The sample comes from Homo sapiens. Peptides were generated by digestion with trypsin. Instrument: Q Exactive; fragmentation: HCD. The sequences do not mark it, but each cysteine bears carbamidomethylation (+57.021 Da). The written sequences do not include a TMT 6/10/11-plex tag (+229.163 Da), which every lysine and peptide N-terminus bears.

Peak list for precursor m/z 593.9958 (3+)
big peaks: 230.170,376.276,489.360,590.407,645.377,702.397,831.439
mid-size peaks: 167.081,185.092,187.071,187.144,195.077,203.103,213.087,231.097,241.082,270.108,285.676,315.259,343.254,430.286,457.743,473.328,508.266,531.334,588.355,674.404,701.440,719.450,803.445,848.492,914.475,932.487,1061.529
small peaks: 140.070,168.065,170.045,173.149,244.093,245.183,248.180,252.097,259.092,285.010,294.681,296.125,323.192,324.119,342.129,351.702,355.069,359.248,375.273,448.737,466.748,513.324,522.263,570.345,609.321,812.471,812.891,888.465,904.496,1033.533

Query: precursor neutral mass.
Taking the proton mass 1.00728 off the m/z and then multiplying by 3 gives 1778.966 Da.

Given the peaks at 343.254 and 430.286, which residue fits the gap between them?
Here the gap is 87.032, a match for serine (S) with its residue mass of 87.032.

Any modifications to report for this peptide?
Modifications to report: none.

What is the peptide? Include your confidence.
ISTGGGETEETLK - high

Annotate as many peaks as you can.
{"187.071": "int(GE)", "203.103": "int(ET-28)", "213.087": "int(ET-18)", "230.170": "intact tag", "231.097": "int(ET)", "241.082": "int(EE-18)", "244.093": "int(GGE)", "245.183": "y2^2+", "259.092": "int(EE)", "315.259": "a1", "343.254": "b1", "359.248": "y1-17", "376.276": "y1", "430.286": "b2", "489.360": "y2", "513.324": "b3-18", "531.334": "b3", "570.345": "b4-18", "588.355": "b4", "590.407": "y3", "645.377": "b5", "674.404": "a6", "701.440": "y4-18", "702.397": "b6", "719.450": "y4", "803.445": "a7", "831.439": "b7", "848.492": "y5", "904.496": "a8", "914.475": "b8-18", "932.487": "b8", "1033.533": "a9", "1061.529": "b9"}

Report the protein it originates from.
Periostin (POSTN, Q15063), residues 765 to 777.